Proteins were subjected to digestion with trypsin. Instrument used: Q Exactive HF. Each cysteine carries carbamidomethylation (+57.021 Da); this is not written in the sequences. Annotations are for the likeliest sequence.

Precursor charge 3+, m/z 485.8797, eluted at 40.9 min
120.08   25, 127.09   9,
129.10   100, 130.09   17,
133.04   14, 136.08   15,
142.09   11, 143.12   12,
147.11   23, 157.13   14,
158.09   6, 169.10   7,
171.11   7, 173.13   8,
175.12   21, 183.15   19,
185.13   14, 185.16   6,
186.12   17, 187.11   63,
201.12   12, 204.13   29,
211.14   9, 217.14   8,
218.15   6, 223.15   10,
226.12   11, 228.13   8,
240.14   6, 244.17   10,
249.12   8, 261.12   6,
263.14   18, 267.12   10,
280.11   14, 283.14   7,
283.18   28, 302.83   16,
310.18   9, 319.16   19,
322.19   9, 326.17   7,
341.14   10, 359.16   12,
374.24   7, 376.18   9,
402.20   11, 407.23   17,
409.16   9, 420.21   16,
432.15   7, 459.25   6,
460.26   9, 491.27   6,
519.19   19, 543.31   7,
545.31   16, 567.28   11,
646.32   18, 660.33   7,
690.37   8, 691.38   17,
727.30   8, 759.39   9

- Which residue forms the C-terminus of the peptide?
  K = lysine.

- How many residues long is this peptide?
  Residues: 12.

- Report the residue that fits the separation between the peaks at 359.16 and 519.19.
  The two peaks differ by 160.03; this matches cysteine (C) with carbamidomethylation, residue mass 160.03.

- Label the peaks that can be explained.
  147.11 [y1 +K], 204.13 [y2 +G], 319.16 [y3 +N[Deamidated]], 420.21 [y4 +T], 567.28 [y5 +F], 727.30 [y6 +C], 359.16 [b3 +DKD], 519.19 [b4 +C], 129.10 [y1-18], 130.09 [y1-17], 186.12 [y2-18], 187.11 [y2-17], 402.20 [y4-18], 226.12 [b2-18], 341.14 [b3-18], 409.16 [CFT internal], 120.08 [Imm-F], 133.04 [Imm-C(cam)]

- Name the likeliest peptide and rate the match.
  DKDCPLCFTN[Deamidated]GK 99%